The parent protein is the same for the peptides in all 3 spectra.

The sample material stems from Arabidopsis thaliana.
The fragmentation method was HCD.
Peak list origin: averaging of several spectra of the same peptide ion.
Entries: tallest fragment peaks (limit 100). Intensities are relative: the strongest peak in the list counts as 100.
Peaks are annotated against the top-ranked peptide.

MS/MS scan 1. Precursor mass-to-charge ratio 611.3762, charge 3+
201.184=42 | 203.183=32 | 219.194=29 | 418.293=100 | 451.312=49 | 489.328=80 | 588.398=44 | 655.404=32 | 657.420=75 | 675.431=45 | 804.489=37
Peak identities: 451.312 = y1 | 655.404 = y3 | 418.293 = b1 | 489.328 = b2 | 588.398 = b3 | 675.431 = b4 | 657.420 = b4-H2O | 804.489 = b5-H2O
Suggested sequence: [iTRAQ8plex]-IAVSFLELGFK[iTRAQ8plex] [firm, 99%]

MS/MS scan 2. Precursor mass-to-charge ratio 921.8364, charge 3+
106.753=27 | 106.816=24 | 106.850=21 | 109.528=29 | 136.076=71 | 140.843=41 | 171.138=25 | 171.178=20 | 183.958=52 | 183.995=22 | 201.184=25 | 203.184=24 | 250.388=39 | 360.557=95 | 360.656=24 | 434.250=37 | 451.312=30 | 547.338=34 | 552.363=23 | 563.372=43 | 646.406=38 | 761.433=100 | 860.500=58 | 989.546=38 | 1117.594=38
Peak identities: 451.312 = y1 | 552.363 = y2 | 434.250 = b1 | 547.338 = b2 | 646.406 = b3 | 761.433 = b4 | 860.500 = b5 | 989.546 = b6 | 1117.594 = b7 | 136.076 = imm(Y)
Suggested sequence: [iTRAQ8plex]-ELVDVEQYLMSGTLSEITK[iTRAQ8plex] [firm, 99%]

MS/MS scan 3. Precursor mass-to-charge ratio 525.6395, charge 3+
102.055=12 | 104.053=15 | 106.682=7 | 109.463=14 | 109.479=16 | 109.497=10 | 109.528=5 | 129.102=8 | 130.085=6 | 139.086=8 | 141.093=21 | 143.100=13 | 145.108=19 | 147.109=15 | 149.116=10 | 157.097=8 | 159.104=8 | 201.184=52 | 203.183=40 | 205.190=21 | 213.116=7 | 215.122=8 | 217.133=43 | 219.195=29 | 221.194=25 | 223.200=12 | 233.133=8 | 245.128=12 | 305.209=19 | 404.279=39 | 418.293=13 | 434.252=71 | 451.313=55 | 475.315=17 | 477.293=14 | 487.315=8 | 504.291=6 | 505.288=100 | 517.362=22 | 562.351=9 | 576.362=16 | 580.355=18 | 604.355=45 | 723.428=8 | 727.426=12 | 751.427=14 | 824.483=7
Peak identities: 451.313 = y1 | 580.355 = y2 | 727.426 = y3 | 824.483 = y4 | 434.252 = b1 | 505.288 = b2 | 604.355 = b3 | 751.427 = b4 | 562.351 = y2-H2O | 477.293 = a2 | 576.362 = a3 | 723.428 = a4 | 102.055 = imm(E) | 305.209 = intact tag
Suggested sequence: [iTRAQ8plex]-EAVFPFEK[iTRAQ8plex] [firm, 99%]

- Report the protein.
  Carbamoyl phosphate synthase arginine-specific large chain, chloroplastic (CARB, Q42601).

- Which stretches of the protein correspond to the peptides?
  ELVDVEQYLMSGTLSEITK (559-577), EAVFPFEK (997-1004), IAVSFLELGFK (1065-1075).

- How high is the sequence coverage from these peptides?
  38 of 1187 residues covered (3%).